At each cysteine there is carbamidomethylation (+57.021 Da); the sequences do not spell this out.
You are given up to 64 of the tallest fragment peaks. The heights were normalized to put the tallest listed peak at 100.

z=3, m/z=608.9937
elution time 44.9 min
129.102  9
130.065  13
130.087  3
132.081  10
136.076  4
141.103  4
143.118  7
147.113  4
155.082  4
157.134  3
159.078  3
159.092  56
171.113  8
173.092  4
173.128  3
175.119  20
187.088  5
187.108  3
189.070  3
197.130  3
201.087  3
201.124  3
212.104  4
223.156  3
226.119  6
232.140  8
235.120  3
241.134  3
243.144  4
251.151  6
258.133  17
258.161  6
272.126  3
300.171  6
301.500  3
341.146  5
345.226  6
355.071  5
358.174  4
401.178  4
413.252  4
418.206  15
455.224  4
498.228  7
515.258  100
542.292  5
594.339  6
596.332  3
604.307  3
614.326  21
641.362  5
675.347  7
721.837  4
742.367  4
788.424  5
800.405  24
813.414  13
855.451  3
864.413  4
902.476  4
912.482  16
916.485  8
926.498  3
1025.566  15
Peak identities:
y5 515.258
W immonium 159.092
y7 800.405
y6 614.326
y1 175.119
y5^2+ 258.133
b9 912.482
b10 1025.566
y4 418.206
b8 813.414
b2 171.113
y5-NH3 498.228
a2 143.118
int LW 300.171
b5 542.292
int PGGE 341.146
b6 641.362
b4 413.252
int PG 155.082
y4-NH3 401.178
int NK 243.144
int PGG 212.104
int VGD 272.126
int VP 197.130
Suggested sequence: VANKEVGDVLWVPGGER, 99%
Modifications: none; Formula: C81H129N23O25; Theoretical neutral mass: 1823.9530 Da; Bond coverage: 11 of 16; Protein match: Corrinoid adenosyltransferase (OGH68_25115, A0ABY6IBN4); Position in protein: 174-190; Protein's organism: Streptomyces peucetius; Neutral mass: 1823.959 Da; Order taken from the database: V1-A2, N3-K4, G7-D8, G14-E16

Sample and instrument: The sample analysed here came from Streptomyces peucetius subsp. caesius. The protein sample was treated with trypsin for digestion. Instrument used: Q Exactive HF. Fragmentation used: HCD.